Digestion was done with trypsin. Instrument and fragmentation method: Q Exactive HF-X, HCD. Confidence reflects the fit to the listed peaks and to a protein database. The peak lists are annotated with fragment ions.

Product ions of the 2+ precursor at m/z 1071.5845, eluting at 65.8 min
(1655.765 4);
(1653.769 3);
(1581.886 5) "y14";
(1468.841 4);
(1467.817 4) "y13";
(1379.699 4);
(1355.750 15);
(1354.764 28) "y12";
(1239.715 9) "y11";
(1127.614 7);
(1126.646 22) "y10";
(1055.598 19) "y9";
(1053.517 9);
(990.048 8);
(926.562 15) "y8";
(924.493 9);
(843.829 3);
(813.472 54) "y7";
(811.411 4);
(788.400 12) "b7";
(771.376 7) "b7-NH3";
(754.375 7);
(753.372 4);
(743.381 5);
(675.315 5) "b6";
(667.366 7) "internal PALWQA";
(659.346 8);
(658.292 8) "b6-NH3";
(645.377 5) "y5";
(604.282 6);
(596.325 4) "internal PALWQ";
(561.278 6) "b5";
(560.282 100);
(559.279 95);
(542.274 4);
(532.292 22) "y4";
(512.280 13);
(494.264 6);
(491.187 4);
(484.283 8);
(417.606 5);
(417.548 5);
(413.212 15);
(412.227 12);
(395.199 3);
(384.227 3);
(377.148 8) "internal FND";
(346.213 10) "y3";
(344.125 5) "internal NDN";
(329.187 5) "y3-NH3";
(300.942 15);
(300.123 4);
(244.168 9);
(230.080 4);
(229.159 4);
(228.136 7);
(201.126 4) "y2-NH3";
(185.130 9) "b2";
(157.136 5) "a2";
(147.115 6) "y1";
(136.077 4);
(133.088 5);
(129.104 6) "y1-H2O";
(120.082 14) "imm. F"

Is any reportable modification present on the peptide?
The answer is no.

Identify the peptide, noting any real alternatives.
AIFNDNIDLAELPALWQAK, very strong

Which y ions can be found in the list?
y1, y3, y4, y5, y7, y8, y9, y10, y11, y12, y13 and y14.

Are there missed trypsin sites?
Count: 0.

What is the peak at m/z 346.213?
For m/z 346.213, the assignment is y3: the last 3 residues (QAK), charge 1+.